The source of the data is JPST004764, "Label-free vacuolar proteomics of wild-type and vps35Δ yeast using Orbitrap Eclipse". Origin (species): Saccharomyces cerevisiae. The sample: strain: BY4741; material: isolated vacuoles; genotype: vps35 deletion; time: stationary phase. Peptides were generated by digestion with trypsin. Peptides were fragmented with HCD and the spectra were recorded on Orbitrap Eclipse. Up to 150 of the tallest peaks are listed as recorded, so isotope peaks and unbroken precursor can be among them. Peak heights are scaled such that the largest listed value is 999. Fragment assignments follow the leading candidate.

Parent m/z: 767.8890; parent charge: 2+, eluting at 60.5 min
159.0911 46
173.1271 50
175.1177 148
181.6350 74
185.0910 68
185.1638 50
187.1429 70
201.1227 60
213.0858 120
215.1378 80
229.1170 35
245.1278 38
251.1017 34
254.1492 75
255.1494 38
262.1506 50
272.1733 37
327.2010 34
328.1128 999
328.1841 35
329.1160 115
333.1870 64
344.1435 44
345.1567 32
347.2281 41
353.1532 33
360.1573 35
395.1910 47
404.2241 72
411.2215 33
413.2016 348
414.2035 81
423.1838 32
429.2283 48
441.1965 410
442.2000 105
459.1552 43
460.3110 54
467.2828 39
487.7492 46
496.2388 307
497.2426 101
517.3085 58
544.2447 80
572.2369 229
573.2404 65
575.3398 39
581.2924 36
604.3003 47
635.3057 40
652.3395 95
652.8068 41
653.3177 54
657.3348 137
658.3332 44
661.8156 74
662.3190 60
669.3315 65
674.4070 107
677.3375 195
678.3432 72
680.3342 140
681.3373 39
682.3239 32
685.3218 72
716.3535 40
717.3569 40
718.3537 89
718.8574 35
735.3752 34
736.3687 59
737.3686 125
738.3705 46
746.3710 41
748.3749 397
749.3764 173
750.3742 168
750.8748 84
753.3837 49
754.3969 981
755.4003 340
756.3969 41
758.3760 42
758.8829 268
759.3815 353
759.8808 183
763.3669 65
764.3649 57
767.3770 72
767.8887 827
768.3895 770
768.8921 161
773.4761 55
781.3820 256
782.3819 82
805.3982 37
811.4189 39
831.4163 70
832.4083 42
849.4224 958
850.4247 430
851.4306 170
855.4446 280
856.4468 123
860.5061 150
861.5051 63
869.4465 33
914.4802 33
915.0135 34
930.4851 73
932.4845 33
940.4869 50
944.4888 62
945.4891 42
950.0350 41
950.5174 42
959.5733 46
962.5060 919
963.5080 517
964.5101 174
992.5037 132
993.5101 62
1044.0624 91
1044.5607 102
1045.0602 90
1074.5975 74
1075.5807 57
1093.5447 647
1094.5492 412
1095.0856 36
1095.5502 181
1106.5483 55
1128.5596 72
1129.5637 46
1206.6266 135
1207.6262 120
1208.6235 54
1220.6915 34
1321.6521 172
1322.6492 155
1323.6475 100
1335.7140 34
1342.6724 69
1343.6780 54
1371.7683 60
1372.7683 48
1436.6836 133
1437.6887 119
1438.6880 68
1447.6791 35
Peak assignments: 175.1177 = y1, 185.1638 = a2, 328.1841 = b3, 353.1532 = internal TNH, 411.2215 = b4-H2O, 429.2283 = b4, 487.7492 = y8-H2O 2+, 604.3003 = y10 2+, 652.3395 = a6, 652.8068 = y11-H2O 2+, 657.3348 = y5, 658.3332 = y5 isotope, 661.8156 = y11 2+, 662.3190 = y11 2+ isotope, 680.3342 = b6, 681.3373 = b6 isotope, 718.3537 = y12 2+, 718.8574 = y12 2+ isotope, 737.3686 = y6-NH3, 738.3705 = y6-NH3 isotope, 753.3837 = a7, 754.3969 = y6, 755.4003 = y6 isotope, 756.3969 = y6 2nd isotope, 758.8829 = p-H2O 2+, 759.3815 = p-NH3 2+, 759.8808 = p-NH3 2+ isotope, 763.3669 = b7-H2O, 764.3649 = b7-H2O isotope, 767.8887 = p 2+, 768.3895 = p 2+ isotope, 768.8921 = p 2+ 2nd isotope, 781.3820 = b7, 782.3819 = b7 isotope, 855.4446 = y7, 856.4468 = y7 isotope, 992.5037 = y8, 993.5101 = y8 isotope, 1106.5483 = y9
Candidate: VLDTNHTPPTFHR
Certainty: confident
Mass error: -3.5 ppm
Bond coverage: 9 of 12
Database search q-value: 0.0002
Protein match: V-type proton ATPase subunit a, vacuolar isoform (VPH1, P32563)
Residues: 370-382
Taxon: Saccharomyces cerevisiae
Observed mass: 1533.763 Da